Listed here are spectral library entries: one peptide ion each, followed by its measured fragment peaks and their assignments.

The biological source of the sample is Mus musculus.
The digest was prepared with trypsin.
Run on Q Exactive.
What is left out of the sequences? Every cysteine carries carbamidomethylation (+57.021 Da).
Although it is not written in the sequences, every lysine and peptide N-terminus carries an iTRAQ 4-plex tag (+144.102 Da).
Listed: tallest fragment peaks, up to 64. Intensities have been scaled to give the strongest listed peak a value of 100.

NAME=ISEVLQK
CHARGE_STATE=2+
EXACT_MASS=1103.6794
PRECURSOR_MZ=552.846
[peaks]
110.07=5
120.08=6
136.08=5
145.11=46 <intact tag>
158.09=3
175.12=16
217.08=7 <internal SE>
228.18=7
230.20=10 <a1>
246.19=3
255.15=3
258.19=14 <b1>
273.68=3
290.21=4
291.21=100 <y1>
301.20=3
309.20=3
316.15=8 <internal SEV>
330.17=2
345.23=4 <b2>
384.19=7
401.22=3
401.26=9 <y2-H2O>
402.25=19 <y2-NH3>
404.30=3
406.24=9
417.22=4
419.27=22 <y2>
424.20=3
429.23=5 <internal SEVL>
440.24=9
446.27=6 <a3>
456.26=3 <b3-H2O>
472.25=5
473.29=3
474.27=32 <b3>
491.27=3
519.27=3
532.25=3
532.29=4
532.36=34 <y3>
535.30=2
543.84=4 <parent-H2O^2>
545.34=5 <a4>
573.34=24 <b4>
579.29=2
585.34=5
588.31=2
631.43=17 <y4>
632.36=3
645.33=2
686.42=8 <b5>
760.47=6 <y5>
771.42=3
829.49=3 <y6-H2O>
830.48=3 <y6-NH3>
847.50=45 <y6>
858.48=2
872.46=5
942.58=3
943.57=3
959.49=13
960.59=33
962.53=3
Probability correct: 99%

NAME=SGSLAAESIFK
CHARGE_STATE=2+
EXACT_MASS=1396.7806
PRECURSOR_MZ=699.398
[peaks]
110.07=12
120.08=8 <Imm-F>
136.08=4
145.11=22 <intact tag>
159.09=3
163.12=3
173.13=3
175.12=7
201.09=4 <internal AE>
204.15=9 <a1>
228.18=6
232.14=15 <b1>
238.12=3
270.11=4 <internal AES-H2O>
274.15=8
288.12=4 <internal AES>
289.16=4 <b2>
291.21=74 <y1>
327.12=4
341.14=4
346.18=5
348.20=15 <a3>
348.24=16
358.18=35 <b3-H2O>
359.16=4 <internal AAES>
371.20=5
373.22=7
376.20=46 <b3>
385.19=3
437.28=3
438.28=100 <y2>
443.27=6
454.23=4
459.27=6
461.29=26 <a4>
463.26=6
468.23=4
471.27=27 <b4-H2O>
472.29=9
489.28=43 <b4>
532.32=6 <a5>
541.31=8
551.37=19 <y3>
560.32=56 <b5>
604.32=3
631.35=27 <b6>
632.31=6
638.40=38 <y4>
690.39=7 <parent-H2O^2>
732.40=4 <a7>
749.43=7 <y5-H2O>
760.40=23 <b7>
767.44=19 <y5>
772.40=4
819.43=3 <a8>
829.42=20 <b8-H2O>
838.48=30 <y6>
847.43=18 <b8>
909.52=29 <y7>
942.50=8 <b9-H2O>
1022.60=7 <y8>
1166.66=9 <y10>
1235.68=5
1253.69=30
Probability correct: 99%

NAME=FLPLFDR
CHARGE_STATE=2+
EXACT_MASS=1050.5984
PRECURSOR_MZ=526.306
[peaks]
112.09=3 <Imm-R-NH3>
120.08=9 <Imm-F>
130.10=1
136.08=2
145.11=22 <intact tag>
145.11=4
158.06=2
158.09=7 <y1-NH3>
159.09=7
175.12=67 <y1>
183.15=9 <internal LP-CO>
187.09=2
211.14=15 <internal LP>
233.16=3 <internal LF-CO>
235.11=1 <internal FD-CO>
246.16=1
255.11=2
261.16=3 <internal LF>
263.10=4 <internal FD>
264.18=12 <a1>
273.12=8 <y2-NH3>
290.15=3 <y2>
291.21=4
292.18=37 <b1>
324.18=2 <y5^2>
324.23=2 <internal LPL>
341.18=1
358.21=8 <internal PLF>
362.25=4
377.18=2
377.27=3 <a2>
405.26=13 <b2>
420.19=12 <y3-NH3>
429.26=2
437.21=6 <y3>
471.30=2 <internal LPLF>
473.24=10 <internal PLFD>
475.34=2
487.30=4
490.27=4
500.30=7
502.32=3 <b3>
533.27=2 <y4-NH3>
550.30=7 <y4>
573.30=1
586.32=2
587.32=5
587.40=2 <a4>
590.37=2
612.31=1
613.30=2
613.38=6
615.40=8 <b4>
629.34=3 <y5-H2O>
630.33=16 <y5-NH3>
647.35=100 <y5>
726.46=2
742.43=3 <y6-H2O>
743.41=3 <y6-NH3>
753.43=2
760.43=47 <y6>
877.49=2 <b6>
890.48=3
907.50=96
Probability correct: 99%

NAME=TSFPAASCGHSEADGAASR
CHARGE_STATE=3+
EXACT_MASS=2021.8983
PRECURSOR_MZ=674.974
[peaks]
110.07=37 <Imm-H>
112.09=4 <Imm-R-NH3>
120.08=8 <Imm-F>
133.04=4 <Imm-C(cam)>
136.06=4
141.10=4 <internal PA-CO>
145.11=22 <intact tag>
152.06=6
158.09=11 <y1-NH3>
167.09=10 <internal GH-CO>
169.10=10 <internal PA>
175.12=100 <y1>
195.09=5 <internal GH>
218.16=10 <a1>
225.10=5 <internal HS>
230.20=8
240.13=8 <internal PAA>
245.12=7 <y2-NH3>
246.16=11 <b1>
258.19=33
291.21=14
303.17=4
304.16=9
316.16=5 <y3-NH3>
333.19=13 <b2>
343.28=4
344.24=5
371.28=22
372.24=9
452.26=21 <a3>
461.25=55 <y5>
472.33=4
480.26=32 <b3>
491.72=6 <y10-H2O^2>
500.32=34
500.73=5 <y10^2>
517.35=17
518.33=13
553.32=5
566.77=4
576.27=8 <y6>
609.25=5 <y12^2>
614.40=35
625.32=6
647.31=20 <y7>
648.35=16 <b5>
652.77=4 <y13^2>
653.28=5
656.43=7
657.41=53
719.39=11 <b6>
772.33=15 <y16^2>
776.35=17 <y8>
806.42=4 <b7>
845.38=4 <y9-H2O>
863.39=56 <y9>
932.48=4
1000.45=5 <y10>
1023.47=7 <b9>
1057.46=15 <y11>
1204.69=6
1217.50=9 <y12>
1304.52=8 <y13>
1543.66=5 <y16>
Probability correct: 99%

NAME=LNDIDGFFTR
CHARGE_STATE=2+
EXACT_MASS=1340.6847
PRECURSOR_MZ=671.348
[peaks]
102.06=2
110.07=9
112.09=3 <Imm-R-NH3>
120.08=25 <Imm-F>
136.08=12
145.11=32 <intact tag>
158.09=7 <y1-NH3>
159.09=6
163.12=3
175.12=32 <y1>
178.21=3
215.14=3
221.13=4 <internal FT-CO>
228.18=2
229.12=3 <internal DI>
230.08=3 <internal ND>
230.20=11 <a1>
243.13=4
249.12=4 <internal FT>
258.19=12 <b1>
259.14=12 <y2-NH3>
276.17=4 <y2>
291.21=14
320.12=4 <internal DGF>
343.16=4 <internal NDI>
369.22=5
372.24=7 <b2>
388.20=3
389.27=3
406.21=10 <y3-NH3>
414.28=3
423.23=4 <y3>
448.22=6
451.24=15
487.26=50 <b3>
520.24=3
529.28=3
550.31=9
577.26=5
600.35=6 <b4>
610.30=3 <y5-NH3>
627.33=100 <y5>
634.28=3
660.30=11
661.35=4
662.34=2 <parent-H2O^2>
662.84=3 <parent-H2O^2 isotope>
678.30=11
679.36=7
715.38=12 <b5>
742.35=17 <y6>
772.40=14 <b6>
773.38=8
791.39=14
855.44=36 <y7>
865.42=2
891.47=6 <a7>
904.48=2
919.47=6 <b7>
970.46=12 <y8>
1067.48=8 <y9-NH3>
1084.51=37 <y9>
1180.56=4
1197.59=49
Probability correct: 99%

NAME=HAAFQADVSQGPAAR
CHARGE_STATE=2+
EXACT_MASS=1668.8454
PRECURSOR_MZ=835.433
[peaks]
104.11=10
119.24=11
126.06=12
136.06=48
137.57=12
138.05=76
140.19=10
145.11=59 <intact tag>
149.58=14
149.59=18
149.60=20
149.61=43
149.65=36
149.65=18
149.66=11
152.06=25
168.07=29
175.12=77 <y1>
179.06=33
181.07=12
182.07=26
186.08=22
204.09=53
206.61=10
229.13=13 <y2-NH3>
234.76=11
254.17=14 <a1>
276.13=18
282.17=22 <b1>
291.21=25
292.18=21
299.73=12
336.23=13
348.23=14
353.20=35 <b2>
386.20=12
391.25=38
397.22=18 <y4-NH3>
407.20=14
420.74=12
424.24=36 <b3>
429.21=22
446.23=27
454.24=25 <y5-NH3>
528.28=14
560.32=15
604.43=13
686.36=21 <y7>
699.37=17 <b5>
741.33=18
754.87=12
771.40=23
772.43=15
785.42=100 <y8>
818.47=27
819.45=40
971.49=20 <y10>
1099.55=22 <y11>
1246.62=41 <y12>
1266.04=15
1317.65=25 <y13>
1333.09=14
1388.69=39 <y14>
1525.76=67
Probability correct: 99%